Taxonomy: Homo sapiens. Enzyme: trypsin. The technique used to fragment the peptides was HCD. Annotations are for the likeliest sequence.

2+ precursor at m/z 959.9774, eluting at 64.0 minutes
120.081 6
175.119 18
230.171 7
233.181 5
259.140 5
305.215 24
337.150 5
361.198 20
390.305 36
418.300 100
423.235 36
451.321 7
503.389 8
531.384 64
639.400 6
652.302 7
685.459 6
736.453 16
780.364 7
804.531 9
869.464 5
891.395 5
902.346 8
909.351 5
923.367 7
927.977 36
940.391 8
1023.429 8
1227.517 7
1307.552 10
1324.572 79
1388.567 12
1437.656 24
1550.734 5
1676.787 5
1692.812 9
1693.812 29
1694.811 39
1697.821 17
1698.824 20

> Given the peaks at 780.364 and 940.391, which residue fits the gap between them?
The gap comes to 160.027. The residue that fits is cysteine (C) with carbamidomethylation, residue mass 160.031.

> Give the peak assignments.
y1 175.119
y3 423.235
y6 652.302
y7 780.364
y8 940.391
y12 1388.567
b1 418.300
b2 531.384
b4 685.459
y2-NH3 259.140
y8-NH3 923.367
y9-CH4SO 1023.429
y11-CH4SO 1227.517
y12-CH4SO 1324.572
y13-CH4SO 1437.656
a1 390.305
a2 503.389
p-CH4SO²⁺ 927.977
F immonium 120.081
cleaved tag 305.215

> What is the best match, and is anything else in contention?
[+304.2071]-IIPGFM[+15.9949]C[+57.0215]QGGDFTR (firm)

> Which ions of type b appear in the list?
b1, b2 and b4.

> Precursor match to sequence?
Taking 959.9774 as the calculated m/z, the error equals 0.0 ppm.

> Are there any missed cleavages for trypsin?
Zero missed sites.